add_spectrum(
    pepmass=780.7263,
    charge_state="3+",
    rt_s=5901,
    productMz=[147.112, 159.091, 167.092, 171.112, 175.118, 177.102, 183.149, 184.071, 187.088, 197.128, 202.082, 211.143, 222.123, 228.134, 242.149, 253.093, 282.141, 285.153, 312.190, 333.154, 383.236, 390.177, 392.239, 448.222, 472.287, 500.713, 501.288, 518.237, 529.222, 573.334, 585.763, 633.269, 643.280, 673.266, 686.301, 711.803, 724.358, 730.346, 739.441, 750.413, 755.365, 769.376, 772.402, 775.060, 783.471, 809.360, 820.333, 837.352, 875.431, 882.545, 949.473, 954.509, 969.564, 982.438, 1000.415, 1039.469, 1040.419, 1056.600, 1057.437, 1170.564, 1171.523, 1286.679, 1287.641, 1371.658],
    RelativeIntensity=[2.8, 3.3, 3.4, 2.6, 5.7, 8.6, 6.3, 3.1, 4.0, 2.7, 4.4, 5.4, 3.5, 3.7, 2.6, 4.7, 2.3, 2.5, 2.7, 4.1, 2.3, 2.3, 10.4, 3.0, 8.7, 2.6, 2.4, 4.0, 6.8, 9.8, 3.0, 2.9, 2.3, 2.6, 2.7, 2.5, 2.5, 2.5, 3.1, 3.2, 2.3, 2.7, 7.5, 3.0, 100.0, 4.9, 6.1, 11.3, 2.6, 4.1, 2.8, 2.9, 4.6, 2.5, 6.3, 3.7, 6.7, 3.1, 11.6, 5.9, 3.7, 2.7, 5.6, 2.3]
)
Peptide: (+57.02)-FQGQDGFYGINSSVPITPVTR
Confidence: 65%
Measured neutral mass: 2339.157 Da
Ion assignments:
int(GI) 171.11
y1 175.12
a1 177.10
int(PI-CO) 183.15
int(NS-H2O) 184.07
int(VP) 197.13
int(NS) 202.08
int(PI) 211.14
y4-NH3 2+ 228.13
int(PIT) 312.19
b2 333.15
y7-H2O 2+ 383.24
b3 390.18
y7 2+ 392.24
int(YGIN) 448.22
y4 472.29
b4 518.24
y5 573.33
b5 633.27
y7 783.47
a7 809.36
b7-NH3 820.33
b7 837.35
y8 882.55
y9 969.56
b8 1000.42
b9-NH3 1040.42
y10 1056.60
b9 1057.44

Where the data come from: The biological source of the sample is Arabidopsis thaliana. Peptides were produced with trypsin as the protease.